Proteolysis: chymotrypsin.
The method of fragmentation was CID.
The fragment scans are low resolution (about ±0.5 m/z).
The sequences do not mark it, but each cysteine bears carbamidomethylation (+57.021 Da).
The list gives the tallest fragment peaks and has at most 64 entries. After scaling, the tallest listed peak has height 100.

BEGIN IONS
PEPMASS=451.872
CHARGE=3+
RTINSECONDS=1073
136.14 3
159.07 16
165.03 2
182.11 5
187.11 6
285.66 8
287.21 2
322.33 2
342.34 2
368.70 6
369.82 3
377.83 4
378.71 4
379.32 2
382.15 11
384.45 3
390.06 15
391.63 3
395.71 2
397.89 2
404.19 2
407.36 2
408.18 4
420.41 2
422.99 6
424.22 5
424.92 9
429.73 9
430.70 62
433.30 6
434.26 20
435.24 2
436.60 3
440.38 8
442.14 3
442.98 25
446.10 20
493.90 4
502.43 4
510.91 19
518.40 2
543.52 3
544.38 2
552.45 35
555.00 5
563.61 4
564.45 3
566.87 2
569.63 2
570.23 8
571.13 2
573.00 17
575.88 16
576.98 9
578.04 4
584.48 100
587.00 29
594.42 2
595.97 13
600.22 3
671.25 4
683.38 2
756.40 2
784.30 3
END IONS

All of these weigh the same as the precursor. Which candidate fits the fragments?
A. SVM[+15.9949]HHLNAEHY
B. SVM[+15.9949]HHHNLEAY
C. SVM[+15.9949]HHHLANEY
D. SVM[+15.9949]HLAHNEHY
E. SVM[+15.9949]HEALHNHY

Best fit: E

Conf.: 99%
What each peak is: [(136.14, "immonium Y"), (159.07, "a2"), (182.11, "y1"), (187.11, "b2"), (285.66, "y4++"), (377.83, "y6++"), (390.06, "y9+++"), (446.10, "p-H2O+++"), (510.91, "y8++"), (552.45, "y4-H2O"), (570.23, "y4"), (571.13, "y4 iso1"), (584.48, "y9++"), (587.00, "b10++"), (600.22, "b5"), (671.25, "b6"), (683.38, "y5"), (784.30, "b7")]